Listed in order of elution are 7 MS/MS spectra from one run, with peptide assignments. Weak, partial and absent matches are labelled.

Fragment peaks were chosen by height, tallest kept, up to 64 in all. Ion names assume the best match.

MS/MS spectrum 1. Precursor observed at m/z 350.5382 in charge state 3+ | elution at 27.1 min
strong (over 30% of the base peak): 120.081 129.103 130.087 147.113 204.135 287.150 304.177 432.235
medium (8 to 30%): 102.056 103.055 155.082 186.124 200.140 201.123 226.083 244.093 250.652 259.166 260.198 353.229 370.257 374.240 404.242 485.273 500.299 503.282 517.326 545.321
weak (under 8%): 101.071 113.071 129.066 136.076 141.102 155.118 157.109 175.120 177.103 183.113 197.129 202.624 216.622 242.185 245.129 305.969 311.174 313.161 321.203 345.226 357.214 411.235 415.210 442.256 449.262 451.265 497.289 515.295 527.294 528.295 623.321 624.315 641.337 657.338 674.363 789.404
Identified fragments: y1 147.113, y2 260.198, y3 374.240, y4 503.282, b2 304.177, b3 432.235, b3^2 216.622, b4 545.321, b5 674.363, y1-H2O 129.103, y1-NH3 130.087, y2-H2O 242.185, y3-NH3 357.214, y4-H2O 485.273, y7-NH3^2 442.256, b2-NH3 287.150, b3-NH3 415.210, b4-NH3 528.295, b5-NH3 657.338, a3 404.242, a4 517.326, int. EN-H2O 226.083, int. EN 244.093, int. RQIE 527.294, imm(Q) 101.071, imm(E) 102.056, imm(F) 120.081
Sequence: FRQIENIK via the M+2 peak (confident)
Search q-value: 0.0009
Source protein: NAD kinase (ppnK, Q18AP9)

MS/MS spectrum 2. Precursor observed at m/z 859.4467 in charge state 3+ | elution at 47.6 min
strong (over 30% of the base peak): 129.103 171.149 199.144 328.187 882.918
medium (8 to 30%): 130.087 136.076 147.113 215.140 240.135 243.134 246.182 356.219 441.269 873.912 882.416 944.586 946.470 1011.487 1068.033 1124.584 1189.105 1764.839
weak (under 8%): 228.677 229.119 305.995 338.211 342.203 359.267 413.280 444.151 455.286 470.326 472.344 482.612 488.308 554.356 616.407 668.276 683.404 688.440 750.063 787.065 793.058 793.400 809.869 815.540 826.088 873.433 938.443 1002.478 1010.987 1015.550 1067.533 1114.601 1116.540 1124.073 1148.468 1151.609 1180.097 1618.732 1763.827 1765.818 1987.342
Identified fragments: y1 147.113, y2 246.182, y3 359.267, y4 488.308, y5 616.407, y7 815.540, y8 944.586, y15 1763.827, y15^2 882.416, y16^2 946.470, y17^2 1010.987, y18^2 1067.533, y19^2 1124.073, b2 199.144, b3 328.187, b4 441.269, b5 554.356, b6 683.404, y1-H2O 129.103, y1-NH3 130.087, y15-NH3^2 873.912, y17-NH3^2 1002.478, y20-NH3^2 1180.097, a2 171.149, int. EL-CO 215.140, int. VE 229.119, int. EL 243.134, int. ELL-H2O 338.211, int. VEL 342.203, int. ELL 356.219, int. VELL 455.286, y15^2 iso1 882.918, y17^2 iso1 1011.487, y18^2 iso1 1068.033, y19^2 iso1 1124.584, y15 iso1 1764.839
Sequence: VVELLEKPAC[Carbamidomethyl]DC[Carbamidomethyl]TDEKAKELVK via the M+2 peak (confident)
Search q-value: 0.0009
Source protein: Pyruvate:ferredoxin oxidoreductase (pfo, Q183B6)

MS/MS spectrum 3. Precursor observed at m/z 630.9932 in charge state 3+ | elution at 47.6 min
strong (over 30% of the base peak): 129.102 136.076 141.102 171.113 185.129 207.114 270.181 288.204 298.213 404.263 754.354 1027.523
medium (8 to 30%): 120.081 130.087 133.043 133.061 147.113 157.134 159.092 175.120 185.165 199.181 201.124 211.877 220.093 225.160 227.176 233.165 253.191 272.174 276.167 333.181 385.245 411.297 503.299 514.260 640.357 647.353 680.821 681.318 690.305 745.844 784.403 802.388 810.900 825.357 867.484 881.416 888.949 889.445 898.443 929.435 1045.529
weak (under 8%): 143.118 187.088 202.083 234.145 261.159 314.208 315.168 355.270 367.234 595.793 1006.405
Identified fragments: y1 147.113, y3 404.263, y5 647.353, y6 784.403, y7 898.443, y8 1045.529, y11^2 680.821, y12^2 754.354, y13^2 810.900, y15^2 888.949, b2 171.113, b3 270.181, y1-H2O 129.102, y1-NH3 130.087, y5-H2O^2 315.168, y7-NH3 881.416, y8-H2O 1027.523, y8-H2O^2 514.260, y12-NH3^2 745.844, y13-NH3^2 802.388, a2 143.118, imm(F) 120.081, y11^2 iso1 681.318, y15^2 iso1 889.445
Sequence: IGVIFSNNFNHQDTRK via the M+1 peak (confident)
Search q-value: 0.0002
Source protein: Transcriptional regulator, LacI family (CD630_07760, Q189W9)

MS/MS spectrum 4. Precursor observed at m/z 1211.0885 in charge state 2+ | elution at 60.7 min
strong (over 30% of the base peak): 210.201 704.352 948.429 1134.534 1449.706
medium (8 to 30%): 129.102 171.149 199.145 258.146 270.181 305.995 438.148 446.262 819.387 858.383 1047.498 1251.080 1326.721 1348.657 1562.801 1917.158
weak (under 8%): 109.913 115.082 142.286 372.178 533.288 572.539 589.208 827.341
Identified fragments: y4 446.262, y5 533.288, y7 704.352, y8 819.387, y9 948.429, y10 1047.498, y11 1134.534, y13 1348.657, y14 1449.706, y15 1562.801, b2 199.145, b3 270.181, b8 858.383, y1-H2O 129.102, y2-H2O 258.146, a2 171.149, int. EEI 372.178
Sequence: VVASQDEEITTISVEDNGSGIEK via the M+1 peak (confident)
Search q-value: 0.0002
Source protein: histidine kinase (CD630_17830, Q186Z1)

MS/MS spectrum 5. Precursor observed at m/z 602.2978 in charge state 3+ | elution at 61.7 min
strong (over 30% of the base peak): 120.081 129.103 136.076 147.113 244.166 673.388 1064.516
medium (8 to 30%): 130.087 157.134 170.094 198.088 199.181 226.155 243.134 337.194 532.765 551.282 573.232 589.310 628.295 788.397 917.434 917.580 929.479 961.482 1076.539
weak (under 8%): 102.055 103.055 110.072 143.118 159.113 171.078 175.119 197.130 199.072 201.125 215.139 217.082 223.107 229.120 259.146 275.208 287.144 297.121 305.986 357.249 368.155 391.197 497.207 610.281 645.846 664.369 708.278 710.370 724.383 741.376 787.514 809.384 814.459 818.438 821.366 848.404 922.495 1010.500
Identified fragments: y1 147.113, y2 244.166, y3 357.249, y5 673.388, y5^2 337.194, y6 788.397, y8 1064.516, y8^2 532.765, y9^2 589.310, y10^2 645.846, y11^2 710.370, b7 628.295, b8 741.376, y1-H2O 129.103, y1-NH3 130.087, y2-H2O 226.155, b3-H2O 198.088, b5-H2O 368.155, b6-H2O 497.207, b7-H2O 610.281, int. TS[Dehydrated] 171.078, int. S[Dehydrated]E 199.072, int. EL-CO 215.139, int. EL 243.134, imm(E) 102.055, imm(F) 120.081
Sequence: GSATS[Dehydrated]ELIFEDC[Carbamidomethyl]RIPK (possible) / GSAT[Dehydrated]SELIFEDC[Carbamidomethyl]RIPK (unlikely) / GS[Dehydrated]ATSELIFEDC[Carbamidomethyl]RIPK (unlikely)
These differ only in where the modification sits.
Source protein: Butyryl-CoA dehydrogenase (bcd2, Q18AQ1)

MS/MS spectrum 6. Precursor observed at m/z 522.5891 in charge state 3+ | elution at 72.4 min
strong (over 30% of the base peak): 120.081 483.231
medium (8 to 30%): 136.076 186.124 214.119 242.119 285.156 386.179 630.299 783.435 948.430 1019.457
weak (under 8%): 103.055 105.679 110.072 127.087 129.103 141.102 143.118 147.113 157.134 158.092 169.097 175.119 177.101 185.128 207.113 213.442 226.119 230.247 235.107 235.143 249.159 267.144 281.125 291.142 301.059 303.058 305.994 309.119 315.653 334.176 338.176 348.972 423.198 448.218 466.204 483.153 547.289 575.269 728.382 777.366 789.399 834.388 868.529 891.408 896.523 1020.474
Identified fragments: y1 175.119, y4 386.179, y5 483.231, y5^2 242.119, y6 630.299, y6^2 315.653, y7 777.366, y8 834.388, y9 891.408, y10 948.430, y11 1019.457, b2 214.119, b3 285.156, b4 448.218, b5 547.289, b9 789.399, y1-NH3 158.092, y5-NH3 466.204, b3-H2O 267.144, a2 186.124, int. AY-CO 207.113, int. AY 235.107, int. PN[Ammonia-loss]GG 309.119, int. VAY 334.176, imm(F) 120.081, imm(Y) 136.076
Sequence: NVAYVAGGGFFPN[Ammonia-loss]GGR (likely)

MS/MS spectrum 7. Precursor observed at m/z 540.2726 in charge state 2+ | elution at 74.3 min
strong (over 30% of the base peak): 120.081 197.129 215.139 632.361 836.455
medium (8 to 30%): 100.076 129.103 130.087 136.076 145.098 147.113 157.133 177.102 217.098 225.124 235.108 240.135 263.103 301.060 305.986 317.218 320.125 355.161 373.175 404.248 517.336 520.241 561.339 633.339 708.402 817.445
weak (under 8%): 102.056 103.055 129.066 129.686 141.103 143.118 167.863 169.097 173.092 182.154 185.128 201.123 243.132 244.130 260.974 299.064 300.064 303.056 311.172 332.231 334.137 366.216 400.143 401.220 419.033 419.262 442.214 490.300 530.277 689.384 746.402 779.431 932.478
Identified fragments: y1 147.113, y2 244.130, y3 373.175, y4 520.241, y6 746.402, y7 817.445, y8 932.478, b2 263.103, b3 334.137, y1-H2O 129.103, y1-NH3 130.087, y3-H2O 355.161, a2 235.108, imm(E) 102.056, imm(F) 120.081
Sequence: FDAIIFED[Dehydrated]K (probable)
Precursor mass error: -2.7 ppm
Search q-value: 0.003
Source protein: Ion-translocating oxidoreductase complex subunit B (rnfB, Q18B01)

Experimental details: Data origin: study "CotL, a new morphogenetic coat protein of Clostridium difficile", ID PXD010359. The sample was prepared from Clostridioides difficile 630. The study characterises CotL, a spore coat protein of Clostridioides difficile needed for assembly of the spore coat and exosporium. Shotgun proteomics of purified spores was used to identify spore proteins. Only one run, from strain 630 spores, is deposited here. Sample conditions: strain: 630; material: spores; extract: total spore proteins, urea 8 M. Enzyme used for proteolysis: trypsin. Acquisition: HCD on Q Exactive HF.